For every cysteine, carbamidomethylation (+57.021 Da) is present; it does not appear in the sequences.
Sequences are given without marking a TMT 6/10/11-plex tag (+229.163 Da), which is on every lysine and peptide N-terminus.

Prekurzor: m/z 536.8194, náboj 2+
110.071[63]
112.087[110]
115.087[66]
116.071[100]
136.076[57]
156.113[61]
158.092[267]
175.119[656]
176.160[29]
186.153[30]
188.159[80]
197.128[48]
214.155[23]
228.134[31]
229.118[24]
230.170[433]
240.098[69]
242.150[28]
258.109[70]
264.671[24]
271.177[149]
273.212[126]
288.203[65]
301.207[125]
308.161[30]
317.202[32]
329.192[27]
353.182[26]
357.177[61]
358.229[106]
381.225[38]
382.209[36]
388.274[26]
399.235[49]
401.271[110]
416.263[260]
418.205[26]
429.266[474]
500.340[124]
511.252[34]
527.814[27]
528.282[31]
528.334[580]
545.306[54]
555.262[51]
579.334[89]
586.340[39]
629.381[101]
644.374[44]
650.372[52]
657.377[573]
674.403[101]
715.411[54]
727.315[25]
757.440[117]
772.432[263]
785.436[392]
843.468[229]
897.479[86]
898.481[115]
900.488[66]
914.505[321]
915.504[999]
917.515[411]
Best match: AGAVEQLR (firm, 99%)
Formula: C43[13C]4H82N13[15N]O14
Calculated mass: 1071.6239 Da
Error: +0.3 ppm
Cleavages seen: 7 of 7
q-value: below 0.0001
Protein: Signal recognition particle receptor subunit alpha (SRPRA, P08240)
Position in protein: 459-466
Species: Homo sapiens
Measured neutral mass: 1071.624 Da
Stretches of unproven order: none
What each peak is:
m/z 175.119: y1
m/z 528.334: b4
m/z 657.377: b5
m/z 429.266: b3
m/z 230.170: whole tag
m/z 785.436: b6
m/z 158.092: y1-NH3
m/z 772.432: y7
m/z 416.263: y3
m/z 271.177: y2-NH3
m/z 273.212: a1
m/z 301.207: b1
m/z 500.340: a4
m/z 757.440: a6
m/z 401.271: a3
m/z 112.087: imm(R-NH3)
m/z 358.229: b2
m/z 629.381: a5
m/z 258.109: internal EQ
m/z 240.098: internal EQ-H2O
m/z 288.203: y2
m/z 357.177: internal VEQ
m/z 545.306: y4
m/z 715.411: y6
m/z 399.235: y3-NH3
m/z 644.374: y5
m/z 528.282: y4-NH3
m/z 228.134: internal GAV
m/z 242.150: internal QL
m/z 527.814: precursor-H2O++
m/z 229.118: internal VE
m/z 214.155: internal QL-CO

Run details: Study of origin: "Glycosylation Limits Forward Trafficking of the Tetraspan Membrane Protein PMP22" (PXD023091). Sample source (organism): Homo sapiens. Conditions of this sample: strain: HEK293; material: cell lysate; treatment: anti-myc co-immunoprecipitation (PMP22 bait); extract: anti-myc immunoprecipitate; method: TMT 6-plex, MudPIT LC-MS/MS. The peptides result from digestion with trypsin. The peptide ions were fragmented by HCD.